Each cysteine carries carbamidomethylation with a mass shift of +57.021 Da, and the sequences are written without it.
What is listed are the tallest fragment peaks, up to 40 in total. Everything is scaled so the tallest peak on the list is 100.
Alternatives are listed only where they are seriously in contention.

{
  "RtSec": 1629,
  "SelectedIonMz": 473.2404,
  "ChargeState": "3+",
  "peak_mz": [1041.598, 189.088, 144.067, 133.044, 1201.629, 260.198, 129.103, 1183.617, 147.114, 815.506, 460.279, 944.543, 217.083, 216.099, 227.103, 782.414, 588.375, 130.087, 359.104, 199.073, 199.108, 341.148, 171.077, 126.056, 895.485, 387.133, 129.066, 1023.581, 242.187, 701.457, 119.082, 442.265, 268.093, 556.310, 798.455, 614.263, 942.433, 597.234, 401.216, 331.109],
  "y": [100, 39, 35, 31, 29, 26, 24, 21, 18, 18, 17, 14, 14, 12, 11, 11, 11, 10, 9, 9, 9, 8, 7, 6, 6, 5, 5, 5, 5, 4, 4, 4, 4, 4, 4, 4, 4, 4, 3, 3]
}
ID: DTCPENLKAELK, 99%
PTMs: only the fixed ones
Calculated mass: 1416.6919 Da
Bond coverage: 9 of 11
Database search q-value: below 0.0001
Protein match: AB hydrolase-1 domain-containing protein (SMACR_04114, A0A8S8ZHP4)
Species: Sordaria macrospora
Residues the ladder does not order: D1-T2, A9-E10
Identified fragments: 129.10 = y1-H2O | 130.09 = y1-NH3 | 133.04 = imm(C(cam)) | 147.11 = y1 | 189.09 = a2 | 199.07 = b2-H2O | 199.11 = PE-CO internal | 217.08 = b2 | 227.10 = PE internal | 242.19 = y2-H2O | 260.20 = y2 | 341.15 = PEN internal | 359.10 = b3-H2O | 387.13 = CPE internal | 401.22 = y10(3+) | 442.27 = y4-H2O | 460.28 = y4 | 588.38 = y5 | 701.46 = y6 | 815.51 = y7 | 944.54 = y8 | 1023.58 = y9-H2O | 1041.60 = y9 | 1183.62 = y10-H2O | 1201.63 = y10

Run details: organism=Sordaria macrospora. The sample: strain: R19027 (wild type); genotype: wild type; genome: PRJNA391581; material: mycelium; time: 7 days; medium: BMM liquid medium; method: trypsin digestion, pH 8. enzyme=trypsin.